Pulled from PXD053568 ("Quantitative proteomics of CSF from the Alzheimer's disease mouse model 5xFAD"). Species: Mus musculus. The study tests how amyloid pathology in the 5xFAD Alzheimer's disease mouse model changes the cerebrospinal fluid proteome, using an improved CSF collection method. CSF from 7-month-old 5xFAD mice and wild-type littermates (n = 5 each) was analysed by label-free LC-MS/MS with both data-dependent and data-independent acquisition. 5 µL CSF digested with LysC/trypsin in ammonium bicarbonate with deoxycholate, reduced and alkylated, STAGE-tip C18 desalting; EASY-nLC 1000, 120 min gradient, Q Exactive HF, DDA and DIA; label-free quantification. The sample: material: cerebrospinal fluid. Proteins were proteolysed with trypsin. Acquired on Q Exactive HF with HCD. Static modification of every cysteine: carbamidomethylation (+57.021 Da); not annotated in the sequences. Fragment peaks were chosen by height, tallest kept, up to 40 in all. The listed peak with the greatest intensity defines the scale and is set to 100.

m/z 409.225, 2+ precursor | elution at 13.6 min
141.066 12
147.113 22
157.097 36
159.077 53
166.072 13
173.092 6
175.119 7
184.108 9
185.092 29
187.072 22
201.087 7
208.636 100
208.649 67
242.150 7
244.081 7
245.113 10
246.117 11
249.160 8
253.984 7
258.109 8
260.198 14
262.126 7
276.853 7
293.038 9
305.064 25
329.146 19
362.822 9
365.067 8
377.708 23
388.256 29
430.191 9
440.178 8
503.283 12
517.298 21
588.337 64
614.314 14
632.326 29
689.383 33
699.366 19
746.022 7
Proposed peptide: TGAAEQIK
Reliability: 0.90
Not ruled out: TGAAEGLAK [0.05]
Mods: none
Formula: C34H60N10O13
Calculated mass: 816.4341 Da
Matched intensity: 33%
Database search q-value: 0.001
Organism: Mus musculus
Measured neutral mass: 816.435 Da
Labelled peaks, assuming the first: y1 +K 147.11 | y2 +I 260.20 | y3 +Q 388.26 | y4 +E 517.30 | y5 +A 588.34 | b2 +TG 159.08 | b5 +AAE 430.19 | y7-NH3 699.37 | b2-H2O 141.07 | internal AEQ 329.15